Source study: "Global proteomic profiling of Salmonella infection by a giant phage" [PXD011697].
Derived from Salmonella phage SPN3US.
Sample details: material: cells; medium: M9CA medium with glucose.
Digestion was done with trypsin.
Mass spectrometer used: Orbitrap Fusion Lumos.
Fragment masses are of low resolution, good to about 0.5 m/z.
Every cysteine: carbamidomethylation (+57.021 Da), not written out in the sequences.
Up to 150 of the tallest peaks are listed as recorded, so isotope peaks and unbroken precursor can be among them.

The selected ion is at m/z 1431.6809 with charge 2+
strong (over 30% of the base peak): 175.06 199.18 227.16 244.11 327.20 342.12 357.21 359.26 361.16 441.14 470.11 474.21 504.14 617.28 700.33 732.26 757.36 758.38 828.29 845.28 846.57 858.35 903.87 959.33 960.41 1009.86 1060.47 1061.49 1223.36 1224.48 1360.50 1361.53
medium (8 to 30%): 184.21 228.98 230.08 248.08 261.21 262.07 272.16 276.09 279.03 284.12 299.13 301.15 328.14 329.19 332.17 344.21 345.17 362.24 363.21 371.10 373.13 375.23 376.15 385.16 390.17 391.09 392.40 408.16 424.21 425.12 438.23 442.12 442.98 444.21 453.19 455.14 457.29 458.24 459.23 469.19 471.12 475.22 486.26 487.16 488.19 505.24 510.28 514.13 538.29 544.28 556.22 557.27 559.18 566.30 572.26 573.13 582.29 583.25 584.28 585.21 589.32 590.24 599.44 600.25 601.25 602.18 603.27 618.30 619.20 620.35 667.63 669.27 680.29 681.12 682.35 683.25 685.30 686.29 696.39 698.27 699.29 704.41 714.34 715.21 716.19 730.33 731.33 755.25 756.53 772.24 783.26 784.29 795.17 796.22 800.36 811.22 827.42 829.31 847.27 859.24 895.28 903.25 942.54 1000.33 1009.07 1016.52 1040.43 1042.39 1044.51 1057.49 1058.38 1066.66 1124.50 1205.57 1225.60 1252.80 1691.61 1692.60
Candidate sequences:
#1 LLDQFNNPDNPYAHYTTTGPEIWR - firm, 99%
Mods: none
Monoisotopic mass: 2861.3409 Da
Error: +2.2 ppm
Matched intensity: 43%
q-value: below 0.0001
Observed mass: 2861.347 Da
Residues whose order the peaks leave open: P8-D9, P11-A13, H14-Y15
Assigned peaks: 175.06 = y1, 199.18 = a2, 227.16 = b2, 342.12 = b3, 361.16 = y2, 362.24 = y2 isotope, 453.19 = b4-17, 470.11 = b4, 471.12 = b4 isotope, 474.21 = y3, 475.22 = y3 isotope, 589.32 = a5, 603.27 = y4, 617.28 = b5, 683.25 = y5-17, 700.33 = y5, 714.34 = b6-17, 731.33 = b6, 757.36 = y6, 758.38 = y6 isotope, 827.42 = b7-18, 828.29 = b7-17, 829.31 = b7-17 isotope, 845.28 = b7, 846.57 = y14^2+, 858.35 = y7, 859.24 = y7 isotope, 903.87 = y15^2+, 959.33 = y8, 960.41 = y8 isotope, 1009.86 = y17^2+, 1040.43 = b9-17, 1057.49 = b9, 1060.47 = y9, 1061.49 = y9 isotope, 1066.66 = y18^2+, 1205.57 = y10-18, 1360.50 = y11, 1691.61 = y14